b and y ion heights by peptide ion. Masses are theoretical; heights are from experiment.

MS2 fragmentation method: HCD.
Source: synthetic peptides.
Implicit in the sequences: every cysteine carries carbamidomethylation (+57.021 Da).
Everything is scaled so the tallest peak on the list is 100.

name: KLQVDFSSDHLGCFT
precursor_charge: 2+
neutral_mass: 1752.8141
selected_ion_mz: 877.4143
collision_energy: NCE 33
m_z: [120.066, 242.186, 267.134, 370.245, 427.165, 469.313, 484.186, 579.283, 584.340, 597.270, 635.825, 664.336, 734.329, 744.351, 813.367, 817.885, 849.356, 936.388, 1020.500, 1023.420, 1157.559, 1170.488, 1270.643, 1285.515, 1327.664, 1384.584]
height: [8, 53, 43, 63, 25, 38, 5, 100, 40, 18, 23, 38, 40, 43, 5, 12, 10, 12, 47, 23, 20, 20, 8, 25, 5, 10]
annotation: ["y1", "b2", "y2", "b3", "y3", "b4", "y4", "b10++", "b5", "y5", "b11++", "b12++", "y6", "b13++", "y14++", "b14++", "y7", "y8", "b9", "y9", "b10", "y10", "b11", "y11", "b12", "y12"]

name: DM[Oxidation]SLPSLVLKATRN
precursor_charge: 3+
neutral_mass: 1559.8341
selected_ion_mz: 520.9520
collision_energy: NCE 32
m_z: [263.070, 295.174, 350.102, 351.716, 390.210, 401.251, 457.793, 461.247, 501.309, 549.835, 589.342, 606.377, 649.893, 702.426, 801.494, 914.578, 1001.610, 1098.663]
height: [17, 2, 9, 2, 3, 2, 4, 13, 5, 100, 14, 10, 18, 13, 6, 2, 3, 4]
annotation: ["b2", "y5++", "b3", "y6++", "y3", "y7++", "y8++", "y4", "y9++", "y10++", "y5", "y11++", "y12++", "y6", "y7", "y8", "y9", "y10"]

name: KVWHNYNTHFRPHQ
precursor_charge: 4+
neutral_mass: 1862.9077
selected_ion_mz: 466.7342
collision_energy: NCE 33
m_z: [147.076, 228.171, 276.158, 284.135, 333.180, 342.682, 381.188, 411.212, 414.250, 414.711, 443.216, 461.736, 471.733, 484.229, 495.250, 518.757, 522.257, 527.601, 537.289, 546.255, 551.309, 573.287, 579.278, 600.289, 657.310, 665.352, 684.358, 725.840, 818.879, 821.417, 922.464, 1036.507]
height: [100, 5, 11, 8, 9, 2, 18, 23, 1, 8, 2, 15, 2, 45, 2, 24, 3, 2, 18, 33, 10, 10, 30, 24, 33, 2, 32, 30, 3, 8, 5, 2]
annotation: ["y1", "b2", "b4++", "y2", "b5++", "y5++", "y3", "y6++", "b3", "b6++", "b10+++", "y7++", "b7++", "y11+++", "b11+++", "y8++", "b8++", "b12+++", "y4", "y12+++", "b4", "b13+++", "y13+++", "y9++", "y10++", "b5", "y5", "y11++", "y12++", "y6", "y7", "y8"]

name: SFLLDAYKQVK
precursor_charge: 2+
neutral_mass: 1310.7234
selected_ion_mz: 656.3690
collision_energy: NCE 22
m_z: [147.113, 235.108, 246.181, 348.192, 374.240, 426.235, 461.276, 482.777, 502.335, 533.782, 539.319, 576.303, 583.316, 612.853, 665.398, 736.435, 810.403, 851.462, 938.498, 964.546, 1066.557, 1077.630, 1165.625]
height: [28, 66, 12, 85, 14, 3, 16, 31, 12, 5, 100, 12, 2, 9, 17, 25, 4, 50, 3, 36, 8, 16, 16]
annotation: ["y1", "b2", "y2", "b3", "y3", "y7++", "b4", "y8++", "y4", "b9++", "y9++", "b5", "b10++", "y10++", "y5", "y6", "b7", "y7", "b8", "y8", "b9", "y9", "b10"]

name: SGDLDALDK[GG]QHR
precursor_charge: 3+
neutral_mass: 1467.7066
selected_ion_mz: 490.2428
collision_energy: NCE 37
m_z: [145.061, 175.119, 260.088, 312.178, 341.691, 399.204, 440.236, 455.746, 491.265, 548.778, 605.320, 662.834, 682.374, 691.345, 797.401, 910.485, 981.522, 1096.549]
height: [64, 58, 67, 39, 5, 19, 39, 24, 31, 31, 7, 6, 56, 8, 100, 36, 31, 29]
annotation: ["b2", "y1", "b3", "y2", "y4++", "y5++", "y3", "y6++", "y7++", "y8++", "y9++", "y10++", "y4", "y11++", "y5", "y6", "y7", "y8"]

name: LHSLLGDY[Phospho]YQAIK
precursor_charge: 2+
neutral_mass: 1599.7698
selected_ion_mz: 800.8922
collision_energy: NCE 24
m_z: [147.113, 251.150, 260.197, 331.234, 338.182, 451.266, 564.350, 621.372, 671.297, 736.399, 744.350, 865.386, 980.412, 1037.434, 1150.518, 1263.602, 1341.588, 1350.634, 1454.672]
height: [12, 100, 3, 5, 25, 18, 55, 5, 13, 4, 36, 15, 17, 84, 37, 21, 10, 94, 11]
annotation: ["y1", "b2", "y2", "y3", "b3", "b4", "b5", "b6", "b11++", "b7", "y12++", "y6", "y7", "y8", "y9", "y10", "b11", "y11", "b12"]

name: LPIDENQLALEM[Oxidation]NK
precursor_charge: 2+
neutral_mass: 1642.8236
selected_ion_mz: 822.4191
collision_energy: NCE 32
m_z: [147.113, 211.144, 261.156, 324.228, 408.191, 439.255, 537.234, 568.298, 650.318, 682.341, 717.351, 721.355, 765.877, 810.399, 834.439, 923.483, 962.498, 994.520, 1076.541, 1107.604, 1205.583, 1236.647, 1320.610, 1433.694, 1530.747]
height: [11, 100, 28, 12, 43, 25, 43, 14, 43, 10, 1, 57, 45, 22, 31, 6, 11, 14, 17, 3, 13, 3, 33, 14, 3]
annotation: ["y1", "b2", "y2", "b3", "y3", "b4", "y4", "b5", "y5", "b6", "y12++", "y6", "y13++", "b7", "y7", "b8", "y8", "b9", "y9", "b10", "y10", "b11", "y11", "y12", "y13"]

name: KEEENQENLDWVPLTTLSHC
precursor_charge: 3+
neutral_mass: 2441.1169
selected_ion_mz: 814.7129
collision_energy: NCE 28
m_z: [179.048, 316.107, 387.187, 403.139, 464.731, 501.212, 514.266, 516.230, 557.754, 615.268, 617.271, 630.273, 708.307, 718.319, 757.842, 758.332, 831.403, 887.374, 928.456, 1001.417, 1027.524, 1114.501, 1213.603, 1229.528, 1328.630, 1415.607, 1514.676]
height: [11, 9, 2, 11, 35, 4, 3, 7, 4, 7, 7, 2, 15, 20, 4, 6, 6, 4, 100, 6, 6, 5, 4, 33, 2, 10, 10]
annotation: ["y1", "y2", "b3", "y3", "y8++", "b8++", "y9++", "b4", "b9++", "b10++", "y5", "b5", "b11++", "y6", "b12++", "b6", "y7", "b7", "y8", "b8", "y9", "b9", "y10", "b10", "y11", "b11", "b12"]